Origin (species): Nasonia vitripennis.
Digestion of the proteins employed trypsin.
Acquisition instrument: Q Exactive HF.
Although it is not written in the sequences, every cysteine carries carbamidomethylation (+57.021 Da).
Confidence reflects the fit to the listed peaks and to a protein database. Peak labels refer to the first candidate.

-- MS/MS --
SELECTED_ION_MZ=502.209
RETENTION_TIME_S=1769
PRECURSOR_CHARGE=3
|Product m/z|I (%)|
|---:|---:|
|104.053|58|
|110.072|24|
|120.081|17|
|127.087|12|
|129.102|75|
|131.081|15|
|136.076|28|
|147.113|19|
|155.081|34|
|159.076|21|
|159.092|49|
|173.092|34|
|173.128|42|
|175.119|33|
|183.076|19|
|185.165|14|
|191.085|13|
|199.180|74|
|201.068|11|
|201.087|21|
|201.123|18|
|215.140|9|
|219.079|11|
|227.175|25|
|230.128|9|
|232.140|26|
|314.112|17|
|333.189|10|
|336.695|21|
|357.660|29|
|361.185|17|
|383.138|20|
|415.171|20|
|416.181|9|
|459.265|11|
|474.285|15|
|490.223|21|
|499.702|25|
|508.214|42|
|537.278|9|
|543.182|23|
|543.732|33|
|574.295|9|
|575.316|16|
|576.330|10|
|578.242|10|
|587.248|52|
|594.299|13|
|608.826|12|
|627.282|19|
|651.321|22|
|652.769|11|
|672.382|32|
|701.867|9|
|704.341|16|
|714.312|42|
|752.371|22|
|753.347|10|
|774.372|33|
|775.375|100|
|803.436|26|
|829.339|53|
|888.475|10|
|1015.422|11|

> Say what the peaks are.
  175.119 y_1
  232.140 y_2
  361.185 y_3
  490.223 y_4
  627.282 y_5
  714.312 y_6
  357.660 y_6²⁺
  829.339 y_7
  415.171 y_7²⁺
  1015.422 y_8
  508.214 y_8²⁺
  543.732 y_9²⁺
  587.248 y_10²⁺
  652.769 y_11²⁺
  201.087 b_2
  499.702 y_8-NH3²⁺
  578.242 y_10-H2O²⁺
  183.076 b_2-H2O
  314.112 b_3-H2O
  173.092 a_2
  131.081 int SA-CO
  159.076 int SA
  191.085 int MS-CO
  201.068 int MS-H2O
  219.079 int MS
  104.053 Imm-M
  110.072 Imm-H
  159.092 Imm-W

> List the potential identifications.
#1 EAMSAWDSHEEGR	firm, 99%

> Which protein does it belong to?
Glycogen debranching enzyme (A0A7M7IZC2), residues 653 to 665 (not unique: other genes encoding it, 2).

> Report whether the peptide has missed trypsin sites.
Zero missed sites.

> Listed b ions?
b2.

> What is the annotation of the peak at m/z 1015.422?
m/z 1015.422 is due to y_8, that is, the last 8 residues (WDSHEEGR), charge 1+.